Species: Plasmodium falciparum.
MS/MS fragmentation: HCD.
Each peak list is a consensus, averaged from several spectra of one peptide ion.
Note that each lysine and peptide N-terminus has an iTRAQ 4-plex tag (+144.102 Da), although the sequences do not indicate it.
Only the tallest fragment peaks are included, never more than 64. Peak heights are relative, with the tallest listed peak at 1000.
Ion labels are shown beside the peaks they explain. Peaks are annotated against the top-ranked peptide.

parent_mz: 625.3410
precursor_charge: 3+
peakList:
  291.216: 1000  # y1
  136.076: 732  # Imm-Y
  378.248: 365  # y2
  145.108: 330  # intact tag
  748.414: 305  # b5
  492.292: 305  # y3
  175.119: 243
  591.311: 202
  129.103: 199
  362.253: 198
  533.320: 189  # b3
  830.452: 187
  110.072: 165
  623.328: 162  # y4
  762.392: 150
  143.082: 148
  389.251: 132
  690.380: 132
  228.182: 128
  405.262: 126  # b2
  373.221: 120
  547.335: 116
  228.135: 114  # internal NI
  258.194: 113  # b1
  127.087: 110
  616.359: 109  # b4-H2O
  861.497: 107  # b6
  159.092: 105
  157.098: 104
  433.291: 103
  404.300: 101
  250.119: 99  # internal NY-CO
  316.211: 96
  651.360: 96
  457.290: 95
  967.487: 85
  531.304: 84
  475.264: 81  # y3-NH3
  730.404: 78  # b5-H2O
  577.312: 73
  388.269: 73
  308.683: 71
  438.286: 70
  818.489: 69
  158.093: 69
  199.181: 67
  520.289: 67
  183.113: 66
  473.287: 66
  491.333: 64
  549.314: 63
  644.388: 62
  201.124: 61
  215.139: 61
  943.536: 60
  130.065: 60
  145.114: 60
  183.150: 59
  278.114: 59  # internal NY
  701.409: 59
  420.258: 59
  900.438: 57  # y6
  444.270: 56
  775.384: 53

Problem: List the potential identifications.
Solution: IFQTNILNYMNSK (almost certain)

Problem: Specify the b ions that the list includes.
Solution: b1, b2, b3, b5 and b6.